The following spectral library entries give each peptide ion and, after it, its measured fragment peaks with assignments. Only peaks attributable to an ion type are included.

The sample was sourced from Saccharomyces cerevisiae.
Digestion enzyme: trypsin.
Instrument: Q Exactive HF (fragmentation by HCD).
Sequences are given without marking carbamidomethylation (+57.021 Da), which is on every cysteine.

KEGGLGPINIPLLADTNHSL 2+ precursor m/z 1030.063
110.072	33	imm(H)
201.124	9	y2-H2O
216.099	8	internal-TN
258.145	13	b2
338.184	7	y3-H2O
356.194	25	y3
470.236	9	y4
485.274	20	b5
542.295	16	b6
571.284	14	y5
686.310	13	y6
724.440	7	a8
752.429	20	b8
757.349	18	y7
849.449	7	b9-NH3
866.475	20	b9
870.435	14	y8
921.000	22	b18++
951.568	17	a10
962.541	11	b10-NH3
964.522	20	b19++
979.560	69	b10
1021.058	29	p-H2O++
1062.561	15	y10-H2O
1063.550	16	y10-NH3
1080.571	100	y10
1189.698	11	b12
1193.650	11	y11
1302.797	14	b13
1307.693	16	y12
1373.831	10	b14
1488.843	14	b15
1517.842	16	y14
1574.858	18	y15
1703.942	21	b17
Assignment confidence: very high

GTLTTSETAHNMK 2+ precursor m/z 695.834
110.071	10	imm(H)
129.102	10	y1-H2O
130.086	8	y1-NH3
131.081	10	a2
147.113	13	y1
159.076	16	b2
185.092	9	internal-TT-H2O
187.144	13	internal-TL-CO
197.129	7	internal-TL-H2O
203.103	6	internal-TT
215.139	18	internal-TL
244.166	9	a3
252.109	6	internal-HN
254.150	51	b3-H2O
272.158	11	b3
278.153	8	y2
355.199	12	b4-H2O
373.209	18	b4
392.196	26	y3
456.247	11	b5-H2O
459.211	7	y8++
500.730	6	y9-H2O++
509.734	14	y9++
512.227	6	y4-NH3
529.254	40	y4
560.259	24	y10++
600.291	21	y5
607.791	5	y11-H2O++
616.801	12	y11++
686.831	11	p-H2O++
701.340	40	y6
812.367	7	y7-H2O
830.382	30	y7
899.404	8	y8-H2O
900.393	7	y8-NH3
917.414	94	y8
1000.453	11	y9-H2O
1001.441	10	y9-NH3
1018.462	100	y9
1101.502	10	y10-H2O
1119.510	88	y10
1232.593	11	y11
Assignment confidence: very high

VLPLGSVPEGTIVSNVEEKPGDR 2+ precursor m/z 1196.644
175.119	24	y1
183.149	24	internal-LP-CO
185.165	10	a2
211.144	21	internal-LP
213.160	15	b2
268.165	54	internal-PLG
310.212	15	b3
337.187	39	internal-EKP-H2O
355.198	29	internal-EKP
381.250	12	internal-LPLG
444.220	59	y4
452.322	4	a5
454.267	28	internal-PLGSV
480.321	12	b5
539.357	5	a6
549.340	19	b6-H2O
567.351	20	b6
572.316	22	y5
597.324	8	internal-PEGTIV
638.425	11	a7
648.409	33	b7-H2O
666.422	20	b7
701.358	12	y6
830.401	9	y7
854.931	5	y16-H2O++
863.934	59	y16++
913.470	8	y17++
985.494	10	y19++
1043.513	6	y9
1081.559	11	y21-H2O++
1090.565	70	y21++
1130.546	24	y10
1229.614	18	y11
1342.691	8	y12
1500.765	11	y14
1708.861	5	y16-H2O
1726.863	100	y16
1969.984	5	y19
Assignment confidence: very high

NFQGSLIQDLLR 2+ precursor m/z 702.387
101.071	32	imm(Q)
120.081	78	imm(F)
173.129	7	internal-SL-CO
175.119	29	y1
186.087	8	internal-QG
199.180	9	internal-LI-CO
201.123	11	internal-SL
227.175	6	internal-LI
229.118	5	internal-DL
234.124	100	a2
242.150	10	internal-IQ
245.092	8	b2-NH3
262.119	27	b2
276.134	10	internal-FQ
288.203	10	y2
357.176	6	internal-IQD
373.150	8	b3-NH3
390.177	20	b3
401.287	29	y3
516.315	15	y4
562.826	19	y10-H2O++
627.352	5	y5-NH3
644.373	38	y5
757.457	36	y6
870.543	20	y7
957.575	18	y8
1014.595	89	y9
1124.648	5	y10-H2O
1125.629	18	y10-NH3
1142.653	33	y10
Assignment confidence: very high